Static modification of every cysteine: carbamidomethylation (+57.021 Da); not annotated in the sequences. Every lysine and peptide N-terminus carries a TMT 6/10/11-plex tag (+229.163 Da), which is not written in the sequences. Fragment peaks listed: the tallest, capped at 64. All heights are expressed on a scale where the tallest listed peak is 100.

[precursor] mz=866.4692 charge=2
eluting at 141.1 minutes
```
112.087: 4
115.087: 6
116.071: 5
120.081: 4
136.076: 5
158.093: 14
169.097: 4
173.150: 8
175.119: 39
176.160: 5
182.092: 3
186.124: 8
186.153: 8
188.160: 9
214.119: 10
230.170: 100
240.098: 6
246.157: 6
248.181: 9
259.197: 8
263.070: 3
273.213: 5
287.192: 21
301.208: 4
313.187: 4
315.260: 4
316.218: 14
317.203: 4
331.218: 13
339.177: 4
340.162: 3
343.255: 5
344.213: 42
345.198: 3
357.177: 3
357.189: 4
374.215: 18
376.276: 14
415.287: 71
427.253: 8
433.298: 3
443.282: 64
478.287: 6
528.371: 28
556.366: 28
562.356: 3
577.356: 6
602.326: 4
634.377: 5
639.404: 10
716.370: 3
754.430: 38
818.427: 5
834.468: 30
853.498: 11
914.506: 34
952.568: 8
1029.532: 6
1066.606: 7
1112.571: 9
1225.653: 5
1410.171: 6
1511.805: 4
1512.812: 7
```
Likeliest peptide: GGVIM(ox)DVVNVEQAR
Chance of being right: 99%
Modified residues: oxidation on M5 | Calculated mass: 1730.9188 Da | Precursor mass error: +2.9 ppm | Matched intensity: 78% | Bonds covered: 11 of 13 | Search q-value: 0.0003 | Protein: pyridoxal 5'-phosphate synthase (glutamine hydrolyzing) (EMIHUDRAFT_426056, R1BXE3) | Position in protein: 20-33 | Organism: Emiliania huxleyi | Precursor neutral mass: 1730.924 Da
Peaks accounted for: immonium R-17 at 112.087 | y1-17 at 158.093 | y1 at 175.119 | internal VN-28 at 186.124 | internal VN at 214.119 | whole tag at 230.170 | y2 at 246.157 | a1 at 259.197 | internal M(ox)D at 263.070 | b1 at 287.192 | internal VVN at 313.187 | a2 at 316.218 | b2 at 344.213 | internal VEQ at 357.177 | y3-17 at 357.189 | y3 at 374.215 | a3 at 415.287 | b3 at 443.282 | a4 at 528.371 | b4 at 556.366 | y5 at 602.326 | b5-64 at 639.404 | y6 at 716.370 | b6-64 at 754.430 | b6 at 818.427 | precursor-64^2 at 834.468 | b7-64 at 853.498 | y8 at 914.506 | b8-64 at 952.568 | y9 at 1029.532 | b9-64 at 1066.606 | y10-64 at 1112.571 | y11-64 at 1225.653

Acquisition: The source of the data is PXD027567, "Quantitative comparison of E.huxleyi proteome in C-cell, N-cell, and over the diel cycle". The sample was taken from Emiliania huxleyi. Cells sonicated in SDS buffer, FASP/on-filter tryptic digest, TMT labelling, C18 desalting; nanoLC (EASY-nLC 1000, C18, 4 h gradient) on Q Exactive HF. Protease: trypsin. Spectra were acquired by HCD fragmentation; the instrument was Q Exactive HF.